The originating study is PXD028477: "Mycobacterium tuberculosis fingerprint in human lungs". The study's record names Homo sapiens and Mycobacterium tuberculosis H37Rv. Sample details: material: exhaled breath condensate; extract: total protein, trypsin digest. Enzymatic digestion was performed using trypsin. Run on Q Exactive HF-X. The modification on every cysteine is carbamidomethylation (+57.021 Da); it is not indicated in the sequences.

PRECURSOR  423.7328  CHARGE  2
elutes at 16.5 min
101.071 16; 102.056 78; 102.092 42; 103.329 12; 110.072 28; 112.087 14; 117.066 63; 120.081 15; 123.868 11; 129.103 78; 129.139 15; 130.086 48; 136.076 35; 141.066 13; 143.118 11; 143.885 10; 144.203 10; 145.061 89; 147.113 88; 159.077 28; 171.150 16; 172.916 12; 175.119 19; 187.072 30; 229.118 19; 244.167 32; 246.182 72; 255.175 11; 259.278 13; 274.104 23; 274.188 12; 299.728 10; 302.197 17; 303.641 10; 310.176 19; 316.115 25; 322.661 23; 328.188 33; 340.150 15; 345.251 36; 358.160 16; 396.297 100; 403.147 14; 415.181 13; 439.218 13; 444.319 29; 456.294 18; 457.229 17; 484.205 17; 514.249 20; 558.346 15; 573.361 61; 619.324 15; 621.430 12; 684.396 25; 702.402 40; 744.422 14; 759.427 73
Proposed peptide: SGEEVVVK
P(correct): 0.99
Modified residues: none | Formula: C36H63N9O14 | Calculated monoisotopic mass: 845.4494 Da | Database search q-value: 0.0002 | Source protein: Uncharacterized protein Rv0647c (Rv0647c, P9WQI1) | Species: Mycobacterium tuberculosis | Precursor neutral mass: 845.451 Da | Residues whose order the peaks leave open: none
Fragment ions: 102.056 -> Imm-E, 117.066 -> a2, 129.103 -> y1-18, 130.086 -> y1-17, 145.061 -> b2, 147.113 -> y1, 159.077 -> int(GE-28), 187.072 -> int(GE), 229.118 -> int(EV), 246.182 -> y2, 274.104 -> b3, 310.176 -> int(EVV-18), 316.115 -> int(GEE), 328.188 -> int(EVV), 340.150 -> int(EEV-18), 345.251 -> y3, 358.160 -> int(EEV), 403.147 -> b4, 415.181 -> int(GEEV), 444.319 -> y4, 457.229 -> int(EEVV), 484.205 -> b5-18, 573.361 -> y5, 684.396 -> y6-18, 702.402 -> y6, 759.427 -> y7